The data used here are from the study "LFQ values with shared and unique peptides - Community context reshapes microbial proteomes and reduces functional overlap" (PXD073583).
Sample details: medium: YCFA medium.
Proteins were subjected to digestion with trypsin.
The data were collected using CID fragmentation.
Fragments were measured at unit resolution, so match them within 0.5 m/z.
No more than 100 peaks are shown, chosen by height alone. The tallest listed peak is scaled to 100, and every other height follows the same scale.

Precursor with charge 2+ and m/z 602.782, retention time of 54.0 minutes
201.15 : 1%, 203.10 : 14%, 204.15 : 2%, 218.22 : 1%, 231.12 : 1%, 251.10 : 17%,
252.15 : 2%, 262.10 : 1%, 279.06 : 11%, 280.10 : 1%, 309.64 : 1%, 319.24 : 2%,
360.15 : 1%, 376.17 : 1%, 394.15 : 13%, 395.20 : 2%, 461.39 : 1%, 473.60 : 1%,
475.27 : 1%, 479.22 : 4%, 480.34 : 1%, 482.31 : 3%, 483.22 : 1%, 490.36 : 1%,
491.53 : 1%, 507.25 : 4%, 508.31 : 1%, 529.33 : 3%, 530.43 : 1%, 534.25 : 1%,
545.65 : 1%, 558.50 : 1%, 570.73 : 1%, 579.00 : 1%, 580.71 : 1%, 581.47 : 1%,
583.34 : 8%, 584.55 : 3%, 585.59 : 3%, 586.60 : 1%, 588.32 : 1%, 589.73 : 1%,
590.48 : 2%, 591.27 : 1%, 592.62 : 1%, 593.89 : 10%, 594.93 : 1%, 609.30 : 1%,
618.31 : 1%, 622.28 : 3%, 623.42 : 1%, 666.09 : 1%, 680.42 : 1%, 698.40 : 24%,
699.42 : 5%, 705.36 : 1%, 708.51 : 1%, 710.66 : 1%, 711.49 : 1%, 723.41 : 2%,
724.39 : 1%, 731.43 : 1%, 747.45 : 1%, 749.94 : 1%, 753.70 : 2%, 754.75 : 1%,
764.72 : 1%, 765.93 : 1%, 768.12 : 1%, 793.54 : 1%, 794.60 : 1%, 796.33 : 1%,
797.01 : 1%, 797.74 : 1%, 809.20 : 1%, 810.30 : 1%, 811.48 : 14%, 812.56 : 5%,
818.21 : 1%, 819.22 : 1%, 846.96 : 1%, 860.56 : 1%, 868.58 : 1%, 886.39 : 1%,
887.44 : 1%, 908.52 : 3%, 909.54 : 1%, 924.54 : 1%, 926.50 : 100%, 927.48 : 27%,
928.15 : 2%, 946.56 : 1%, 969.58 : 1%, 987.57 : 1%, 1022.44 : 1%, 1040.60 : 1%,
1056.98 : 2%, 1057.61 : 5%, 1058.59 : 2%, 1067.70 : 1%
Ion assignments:
* 482.31 = y(4)
* 583.34 = y(5) +T
* 698.40 = y(6) +D
* 811.48 = y(7) +L
* 926.50 = y(8) +D
* 1057.61 = y(9) +M
* 529.33 = y(9) 2+
* 279.06 = b(2) +FM
* 394.15 = b(3) +D
* 507.25 = b(4) +L
* 622.28 = b(5) +D
* 908.52 = y(8)-H2O
* 251.10 = a(2)
* 479.22 = a(4)
* 593.89 = precursor-H2O 2+
* 395.20 = b(3) M+1
* 483.22 = y(4) M+1
* 508.31 = b(4) M+1
* 623.42 = b(5) M+1
* 699.42 = y(6) M+1
* 812.56 = y(7) M+1
* 909.54 = y(8)-H2O M+1
* 927.48 = y(8) M+1
Match: FMDLDTYTAK [0.99]
Modified residues: none
Monoisotopic mass: 1203.5482 Da
Bond coverage: 6 of 9
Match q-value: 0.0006
From protein: GDSL-like Lipase/Acylhydrolase (SAMN02745229_02877, A0A1M6A4P7)
Protein positions: 298-307
Taxon: Butyrivibrio fibrisolvens